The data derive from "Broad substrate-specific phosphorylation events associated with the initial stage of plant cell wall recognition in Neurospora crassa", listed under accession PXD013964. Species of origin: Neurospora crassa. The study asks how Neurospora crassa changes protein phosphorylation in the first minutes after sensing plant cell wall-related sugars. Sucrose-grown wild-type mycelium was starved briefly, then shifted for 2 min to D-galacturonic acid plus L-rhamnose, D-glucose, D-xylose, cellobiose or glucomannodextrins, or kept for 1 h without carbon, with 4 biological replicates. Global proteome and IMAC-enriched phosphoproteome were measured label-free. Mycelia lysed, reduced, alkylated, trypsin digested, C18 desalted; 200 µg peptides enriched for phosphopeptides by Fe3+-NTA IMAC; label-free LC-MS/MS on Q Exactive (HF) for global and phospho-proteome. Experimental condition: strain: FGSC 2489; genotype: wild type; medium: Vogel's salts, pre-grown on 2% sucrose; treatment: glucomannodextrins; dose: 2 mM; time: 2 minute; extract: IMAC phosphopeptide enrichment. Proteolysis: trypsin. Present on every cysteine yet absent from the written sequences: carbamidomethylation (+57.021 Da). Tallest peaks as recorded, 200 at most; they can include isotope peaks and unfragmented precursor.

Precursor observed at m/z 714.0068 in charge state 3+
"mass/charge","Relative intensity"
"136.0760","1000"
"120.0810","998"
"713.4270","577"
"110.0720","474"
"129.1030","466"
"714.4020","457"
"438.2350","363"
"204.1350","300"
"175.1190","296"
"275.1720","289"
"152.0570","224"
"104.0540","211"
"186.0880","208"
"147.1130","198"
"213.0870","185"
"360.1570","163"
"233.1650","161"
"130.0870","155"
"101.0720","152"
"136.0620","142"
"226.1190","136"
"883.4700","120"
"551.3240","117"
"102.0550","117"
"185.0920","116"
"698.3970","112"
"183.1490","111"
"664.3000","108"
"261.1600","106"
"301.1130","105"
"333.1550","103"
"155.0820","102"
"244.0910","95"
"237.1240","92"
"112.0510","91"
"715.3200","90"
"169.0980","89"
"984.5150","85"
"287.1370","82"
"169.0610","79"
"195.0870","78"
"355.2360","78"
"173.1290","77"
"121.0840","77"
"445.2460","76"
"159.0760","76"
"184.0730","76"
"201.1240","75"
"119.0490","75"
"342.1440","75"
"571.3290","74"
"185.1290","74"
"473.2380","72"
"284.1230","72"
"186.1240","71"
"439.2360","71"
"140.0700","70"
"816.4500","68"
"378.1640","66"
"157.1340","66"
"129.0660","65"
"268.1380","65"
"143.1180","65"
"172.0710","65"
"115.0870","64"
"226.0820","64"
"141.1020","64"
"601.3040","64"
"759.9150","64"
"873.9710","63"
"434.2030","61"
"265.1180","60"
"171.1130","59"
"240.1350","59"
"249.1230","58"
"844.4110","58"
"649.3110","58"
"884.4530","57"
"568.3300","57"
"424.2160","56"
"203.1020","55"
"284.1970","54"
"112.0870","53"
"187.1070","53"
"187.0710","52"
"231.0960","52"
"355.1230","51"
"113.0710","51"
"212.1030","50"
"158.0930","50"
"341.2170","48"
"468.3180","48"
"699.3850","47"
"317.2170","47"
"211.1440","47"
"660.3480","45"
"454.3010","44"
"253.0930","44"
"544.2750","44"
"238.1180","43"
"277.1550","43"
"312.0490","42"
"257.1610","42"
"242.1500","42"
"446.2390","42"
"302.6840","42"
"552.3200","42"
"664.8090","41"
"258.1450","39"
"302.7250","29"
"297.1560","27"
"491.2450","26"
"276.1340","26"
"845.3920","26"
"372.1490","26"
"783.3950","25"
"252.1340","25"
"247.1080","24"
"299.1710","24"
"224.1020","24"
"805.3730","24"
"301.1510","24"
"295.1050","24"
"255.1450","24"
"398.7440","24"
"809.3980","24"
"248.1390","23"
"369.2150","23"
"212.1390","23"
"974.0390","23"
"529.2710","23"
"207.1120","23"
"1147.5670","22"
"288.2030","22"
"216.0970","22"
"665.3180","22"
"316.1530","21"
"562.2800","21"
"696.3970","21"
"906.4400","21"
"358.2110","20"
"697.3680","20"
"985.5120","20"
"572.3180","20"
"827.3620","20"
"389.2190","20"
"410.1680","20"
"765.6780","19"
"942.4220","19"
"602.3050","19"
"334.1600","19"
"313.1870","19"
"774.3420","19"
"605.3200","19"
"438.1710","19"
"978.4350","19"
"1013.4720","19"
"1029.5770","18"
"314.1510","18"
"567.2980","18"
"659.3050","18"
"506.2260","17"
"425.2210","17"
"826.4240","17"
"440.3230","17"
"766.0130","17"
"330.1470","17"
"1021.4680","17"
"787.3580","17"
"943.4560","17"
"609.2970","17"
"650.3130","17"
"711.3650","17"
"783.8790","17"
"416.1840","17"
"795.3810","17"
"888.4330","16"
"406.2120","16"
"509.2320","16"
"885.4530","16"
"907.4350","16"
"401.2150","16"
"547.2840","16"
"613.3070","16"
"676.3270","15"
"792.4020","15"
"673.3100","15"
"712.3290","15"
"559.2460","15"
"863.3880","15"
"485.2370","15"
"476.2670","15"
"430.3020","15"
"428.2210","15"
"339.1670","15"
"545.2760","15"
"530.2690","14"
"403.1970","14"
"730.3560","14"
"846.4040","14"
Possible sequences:
1) ETFIANEGMYTGQFIYAGK [99%]
Modifications: none; Monoisotopic mass: 2138.9983 Da; Explained intensity: 52%; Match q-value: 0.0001; Species: Neurospora crassa; Observed mass: 2138.999 Da
Annotated peaks: 101.0720 -> immonium Q, 102.0550 -> a1, 104.0540 -> immonium M, 120.0810 -> immonium F, 121.0840 -> immonium F isotope, 129.0660 -> int(AG), 129.1030 -> y1-H2O, 130.0870 -> y1-NH3, 136.0760 -> immonium Y, 147.1130 -> y1, 157.1340 -> int(IA-CO), 158.0930 -> int(AN-CO), 159.0760 -> int(TG), 169.0610 -> int(EG-H2O), 185.1290 -> int(IA), 186.0880 -> int(AN), 186.1240 -> y2-H2O, 187.0710 -> int(EG), 187.1070 -> y2-NH3, 203.1020 -> a2, 204.1350 -> y2, 213.0870 -> b2-H2O, 216.0970 -> int(NE-CO), 226.0820 -> int(NE-H2O), 231.0960 -> b2, 233.1650 -> int(FI-CO), 237.1240 -> int(YT-CO), 244.0910 -> int(NE), 247.1080 -> int(YT-H2O), 248.1390 -> int(QF-CO), 249.1230 -> int(TF), 257.1610 -> y3-H2O, 258.1450 -> y3-NH3, 261.1600 -> int(FI), 265.1180 -> int(YT), 275.1720 -> y3, 276.1340 -> int(QF), 277.1550 -> int(IY), 287.1370 -> int(TGQ), 299.1710 -> int(IAN), 301.1130 -> int(NEG), 333.1550 -> int(GQF), 334.1600 -> int(GQF) isotope, 360.1570 -> b3-H2O, 372.1490 -> int(ANEG), 378.1640 -> b3, 389.2190 -> int(QFI), 434.2030 -> int(TGQF), 438.2350 -> y4, 439.2360 -> y4 isotope, 446.2390 -> int(FIAN), 473.2380 -> b4-H2O, 491.2450 -> b4, 544.2750 -> b5-H2O, 545.2760 -> b5-H2O isotope, 551.3240 -> y5, 659.3050 -> b6-NH3, 676.3270 -> b6, 698.3970 -> y6, 787.3580 -> b7-H2O, 805.3730 -> b7, 883.4700 -> y8, 984.5150 -> y9, 985.5120 -> y9 isotope, 1147.5670 -> y10